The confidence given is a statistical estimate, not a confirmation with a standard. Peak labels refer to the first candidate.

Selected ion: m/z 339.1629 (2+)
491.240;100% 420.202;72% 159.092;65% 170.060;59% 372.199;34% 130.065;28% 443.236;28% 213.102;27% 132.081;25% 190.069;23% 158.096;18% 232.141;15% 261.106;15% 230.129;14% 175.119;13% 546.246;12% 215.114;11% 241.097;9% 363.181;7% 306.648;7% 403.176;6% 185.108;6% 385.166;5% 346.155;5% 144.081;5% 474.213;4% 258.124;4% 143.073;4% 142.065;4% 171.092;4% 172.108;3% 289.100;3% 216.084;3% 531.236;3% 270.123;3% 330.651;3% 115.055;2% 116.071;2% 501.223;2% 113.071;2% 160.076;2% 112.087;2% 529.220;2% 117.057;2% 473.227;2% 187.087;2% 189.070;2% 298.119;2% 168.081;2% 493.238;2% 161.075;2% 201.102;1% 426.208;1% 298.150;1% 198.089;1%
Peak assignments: 112.09 is immonium R-NH3; 159.09 is immonium W; 161.08 is int. GM-CO; 175.12 is y1; 189.07 is int. GM; 215.11 is y2-NH3; 230.13 is a2; 232.14 is y2; 258.12 is b2; 330.65 is precursor-NH3²⁺; 346.16 is y3-NH3; 363.18 is y3; 403.18 is y4-NH3; 420.20 is y4; 474.21 is y5-NH3; 491.24 is y5
Matches:
1. WAGMGR - 0.99
Modifications: none
Calculated monoisotopic mass: 676.3115 Da
Error: -0.4 ppm
Matched intensity: 48%
Bonds covered: 5 of 5
Neutral mass: 676.311 Da

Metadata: Sample source (organism): Homo sapiens. Fragmentation method: HCD.